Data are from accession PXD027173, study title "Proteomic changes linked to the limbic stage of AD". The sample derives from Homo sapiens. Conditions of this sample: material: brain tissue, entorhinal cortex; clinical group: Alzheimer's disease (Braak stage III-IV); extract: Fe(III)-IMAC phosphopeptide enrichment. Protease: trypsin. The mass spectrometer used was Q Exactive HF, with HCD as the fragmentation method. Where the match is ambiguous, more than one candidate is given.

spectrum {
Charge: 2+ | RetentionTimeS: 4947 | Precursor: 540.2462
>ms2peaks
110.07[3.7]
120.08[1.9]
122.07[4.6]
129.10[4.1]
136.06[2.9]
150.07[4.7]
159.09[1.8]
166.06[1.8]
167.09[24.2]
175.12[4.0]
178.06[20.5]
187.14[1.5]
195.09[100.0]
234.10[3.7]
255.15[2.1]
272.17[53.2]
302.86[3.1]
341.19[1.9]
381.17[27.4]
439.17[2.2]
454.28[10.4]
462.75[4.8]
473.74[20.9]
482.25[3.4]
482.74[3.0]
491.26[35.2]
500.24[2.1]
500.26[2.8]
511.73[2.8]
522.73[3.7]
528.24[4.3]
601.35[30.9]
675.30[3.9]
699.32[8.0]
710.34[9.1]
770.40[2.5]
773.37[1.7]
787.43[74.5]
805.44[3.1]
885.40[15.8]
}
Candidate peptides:
1) GHWFLS(ph)PR, secure
Modified residues: phosphorylation on S6 | Chemical formula: C48H67N14O13P | Calculated monoisotopic mass: 1078.4750 Da | Precursor mass error: +2.7 ppm | Bond coverage: 7 of 7 | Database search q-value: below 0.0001 | Neutral mass: 1078.478 Da
Assigned peaks: 175.12 y1 +R; 272.17 y2 +P; 439.17 y3 +S(ph); 699.32 y5 +FL; 885.40 y6 +W; 511.73 y7^2 +H; 195.09 b2 +GH; 381.17 b3 +W; 528.24 b4 +F; 255.15 y2-NH3; 341.19 y3-H3PO4; 454.28 y4-H3PO4; 601.35 y5-H3PO4; 787.43 y6-H3PO4; 462.75 y7-H3PO4^2; 710.34 b6-H3PO4; 167.09 a2; 500.24 a4; 491.26 parent-H3PO4^2; 110.07 immonium H; 120.08 immonium F; 159.09 immonium W